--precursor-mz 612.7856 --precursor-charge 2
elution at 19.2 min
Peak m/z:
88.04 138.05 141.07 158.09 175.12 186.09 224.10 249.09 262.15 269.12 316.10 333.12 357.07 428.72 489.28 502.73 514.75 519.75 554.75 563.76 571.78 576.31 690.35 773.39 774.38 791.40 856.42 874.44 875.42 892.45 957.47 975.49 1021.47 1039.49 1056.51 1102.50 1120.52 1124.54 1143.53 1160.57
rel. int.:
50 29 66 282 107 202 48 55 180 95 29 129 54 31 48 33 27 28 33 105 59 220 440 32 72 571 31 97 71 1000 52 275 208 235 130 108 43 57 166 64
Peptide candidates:
- NAM(ox)TTNSNISR (prob. 99%)
Modifications: oxidation on M3
Theoretical neutral mass: 1223.5564 Da
Explained intensity: 78%
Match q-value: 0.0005
Source protein: Kelch domain-containing protein 3 (KLHDC3, Q9BQ90)
Protein's organism: Homo sapiens
Precursor neutral mass: 1223.557 Da
Annotation: 892.45 = y_8, 791.40 = y_7, 690.35 = y_6, 158.09 = a_2, 975.49 = y_9-CH4SO, 1039.49 = y_9, 576.31 = y_5, 1021.47 = y_9-H2O, 186.09 = b_2, 262.15 = y_2, 333.12 = b_3, 175.12 = y_1, 874.44 = y_8-H2O, 269.12 = b_3-CH4SO, 774.38 = y_7-NH3, 875.42 = y_8-NH3, 249.09 = internal M(ox)T, 489.28 = y_4, 773.39 = y_7-H2O, 316.10 = b_3-NH3

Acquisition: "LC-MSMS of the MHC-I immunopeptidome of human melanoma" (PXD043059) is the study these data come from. Material from Homo sapiens was analysed. Experimental condition: extract: MHC class I immunoprecipitated peptides. Measurement was carried out with no protease digestion. The mass spectrometer used for acquisition was orbitrap.